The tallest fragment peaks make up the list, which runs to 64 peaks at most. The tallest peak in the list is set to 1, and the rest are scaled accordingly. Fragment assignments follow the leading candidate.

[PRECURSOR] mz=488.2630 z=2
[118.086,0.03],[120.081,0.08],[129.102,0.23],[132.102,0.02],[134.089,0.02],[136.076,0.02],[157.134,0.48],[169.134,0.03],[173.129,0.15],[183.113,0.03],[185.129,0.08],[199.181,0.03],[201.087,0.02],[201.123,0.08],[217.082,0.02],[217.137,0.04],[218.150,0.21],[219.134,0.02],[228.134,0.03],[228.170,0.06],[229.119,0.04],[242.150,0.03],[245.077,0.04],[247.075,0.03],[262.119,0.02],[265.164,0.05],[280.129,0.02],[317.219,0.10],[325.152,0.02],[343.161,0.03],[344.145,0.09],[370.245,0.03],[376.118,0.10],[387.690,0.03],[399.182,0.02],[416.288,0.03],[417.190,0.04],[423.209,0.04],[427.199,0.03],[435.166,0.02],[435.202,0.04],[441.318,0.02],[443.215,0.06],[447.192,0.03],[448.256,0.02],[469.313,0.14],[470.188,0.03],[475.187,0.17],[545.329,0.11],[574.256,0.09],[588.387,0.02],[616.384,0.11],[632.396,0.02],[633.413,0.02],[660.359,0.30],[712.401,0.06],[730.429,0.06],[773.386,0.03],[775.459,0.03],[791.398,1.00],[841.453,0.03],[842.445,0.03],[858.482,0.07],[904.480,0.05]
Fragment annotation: 218.150 y2; 317.219 y3; 416.288 y4; 545.329 y5; 660.359 y6; 791.398 y7; 904.480 y8; 185.129 b2; 201.123 y2-NH3; 773.386 y7-H2O; 387.690 y7-NH3(2+); 157.134 a2; 217.082 internal DE-CO; 228.170 internal VK; 229.119 internal EV; 245.077 internal DE; 247.075 internal MD; 344.145 internal DEV; 376.118 internal MDE; 443.215 internal DEVV; 475.187 internal MDEV
Potential peptides:
1) ALMDEVVKA, 0.99
Elemental formula: C42H74N10O14S | Intensity explained: 61% | Bonds covered: 7 of 8 | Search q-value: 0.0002 | Source protein: Phosphoglycerate kinase 1 (PGK1, P00558) | Residues: 354-362 | Protein's organism: Homo sapiens | Order not shown by the fragments: K8-A9

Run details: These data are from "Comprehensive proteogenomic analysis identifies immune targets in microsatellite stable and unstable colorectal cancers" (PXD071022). The sample was taken from Homo sapiens. Sample conditions: material: primary tumor tissue (large intestine); clinical group: mucinous adenocarcinoma; extract: HLA class I peptides (W6/32 immunoprecipitation). The peptides were not produced by a protease digestion step. Mass spectrometer used: Orbitrap Ascend.